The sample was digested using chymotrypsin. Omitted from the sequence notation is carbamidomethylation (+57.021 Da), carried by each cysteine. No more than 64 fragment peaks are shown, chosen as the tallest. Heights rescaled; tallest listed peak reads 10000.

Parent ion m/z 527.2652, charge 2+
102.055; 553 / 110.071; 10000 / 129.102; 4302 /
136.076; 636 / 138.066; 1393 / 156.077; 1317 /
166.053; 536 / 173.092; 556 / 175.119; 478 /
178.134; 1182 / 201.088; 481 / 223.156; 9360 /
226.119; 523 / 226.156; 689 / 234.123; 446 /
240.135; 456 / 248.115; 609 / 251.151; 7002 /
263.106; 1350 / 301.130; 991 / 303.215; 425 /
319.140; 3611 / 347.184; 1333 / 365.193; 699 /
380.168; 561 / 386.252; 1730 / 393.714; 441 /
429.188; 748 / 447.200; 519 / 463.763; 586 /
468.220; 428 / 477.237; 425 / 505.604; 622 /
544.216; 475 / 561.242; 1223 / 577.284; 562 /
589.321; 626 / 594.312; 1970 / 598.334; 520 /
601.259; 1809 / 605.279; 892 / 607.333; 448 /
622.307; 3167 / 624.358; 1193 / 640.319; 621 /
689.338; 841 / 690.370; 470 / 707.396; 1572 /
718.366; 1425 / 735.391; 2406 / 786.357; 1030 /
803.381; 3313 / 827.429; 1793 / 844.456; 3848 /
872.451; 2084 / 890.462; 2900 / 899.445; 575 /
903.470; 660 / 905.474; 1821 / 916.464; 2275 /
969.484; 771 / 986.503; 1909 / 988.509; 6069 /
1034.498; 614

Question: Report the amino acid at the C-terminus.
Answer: Y, that is, tyrosine.

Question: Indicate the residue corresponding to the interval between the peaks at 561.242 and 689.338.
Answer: The match is lysine (K): gap 128.096, residue mass 128.095.

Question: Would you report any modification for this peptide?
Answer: No, nothing to report.

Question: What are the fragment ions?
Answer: 319.140 (y2 +HY), 447.200 (y3 +Q), 561.242 (y4 +N), 689.338 (y5 +K), 803.381 (y6 +N), 916.464 (y7 +L), 251.151 (b2 +HL), 365.193 (b3 +N), 607.333 (b5 +KN), 735.391 (b6 +Q), 872.451 (b7 +H), 301.130 (y2-H2O), 429.188 (y3-H2O), 544.216 (y4-NH3), 786.357 (y6-NH3), 899.445 (y7-NH3), 347.184 (b3-H2O), 589.321 (b5-H2O), 718.366 (b6-NH3), 223.156 (a2), 707.396 (a6), 844.456 (a7), 380.168 (NQH internal), 110.071 (imm(H)), 136.076 (imm(Y))

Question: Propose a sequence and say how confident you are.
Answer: HLNKNQHY
How sure: 99%

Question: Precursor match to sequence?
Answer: Taking 527.2649 as the calculated m/z, the error equals +0.6 ppm.

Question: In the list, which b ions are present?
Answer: b2, b3, b5, b6 and b7.

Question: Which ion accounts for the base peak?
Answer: What appears at m/z 110.071 is imm(H), namely the immonium ion of histidine.

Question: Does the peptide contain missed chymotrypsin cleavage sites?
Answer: Missed cleavages: 1; C-terminal to L2.